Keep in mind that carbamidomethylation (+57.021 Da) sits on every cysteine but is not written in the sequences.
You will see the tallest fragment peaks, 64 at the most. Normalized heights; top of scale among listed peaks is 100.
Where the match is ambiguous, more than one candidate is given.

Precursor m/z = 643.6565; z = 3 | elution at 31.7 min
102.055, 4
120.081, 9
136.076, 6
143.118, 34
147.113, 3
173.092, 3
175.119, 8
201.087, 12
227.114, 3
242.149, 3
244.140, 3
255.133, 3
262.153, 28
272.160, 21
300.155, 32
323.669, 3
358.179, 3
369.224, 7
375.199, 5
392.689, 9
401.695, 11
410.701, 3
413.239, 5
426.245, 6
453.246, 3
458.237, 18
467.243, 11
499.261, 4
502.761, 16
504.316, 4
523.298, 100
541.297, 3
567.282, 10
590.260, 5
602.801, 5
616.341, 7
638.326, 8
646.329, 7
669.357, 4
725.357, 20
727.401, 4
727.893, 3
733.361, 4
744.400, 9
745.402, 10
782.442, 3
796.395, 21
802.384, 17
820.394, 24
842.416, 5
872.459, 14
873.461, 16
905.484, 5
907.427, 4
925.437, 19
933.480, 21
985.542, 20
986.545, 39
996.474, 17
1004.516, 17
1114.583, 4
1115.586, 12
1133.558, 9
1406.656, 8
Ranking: {"SRPSAFSSLAEASDPGPPR": "99%"}
Formula: C82H129N25O29
Share of listed intensity explained: 65%
Bond coverage: 14 of 18
Protein match: LIM domain-binding protein 3 (LDB3, O75112)
Residues: 147-165
Protein's organism: Homo sapiens
Observed mass: 1927.948 Da
Order taken from the database: S1-R2, P3-A5
Fragment annotation: 523.298 y5, 262.153 y5^2, 820.394 b8, 933.480 b9, 796.395 y8, 272.160 int SLA, 725.357 y7, 925.437 y9, 458.237 b9-18^2, 1004.516 b10, 996.474 y10, 802.384 b8-18, 502.761 b10^2, 201.087 int AE, 467.243 b9^2, 401.695 b8-18^2, 567.282 b11^2, 1133.558 b11, 120.081 imm F, 638.326 y6, 1406.656 b14, 175.119 y1, 369.224 y3, 646.329 b6, 426.245 y4, 905.484 a9, 602.801 b12^2, 102.055 imm E, 499.261 b5, 907.427 y9-18, 733.361 b7, 244.140 b2, 173.092 int AE-28, 410.701 b8^2, 227.114 b2-17, 358.179 b7-18^2, 323.669 b6^2

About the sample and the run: Material from Homo sapiens was analysed. Recorded for this sample: clinical group: histologically normal; time: adult; material: heart; extract: basic reversed-phase peptide fractionation; method: basic reversed-phase fractionation, LTQ Orbitrap Velos; fraction: 02. Fragmented by HCD.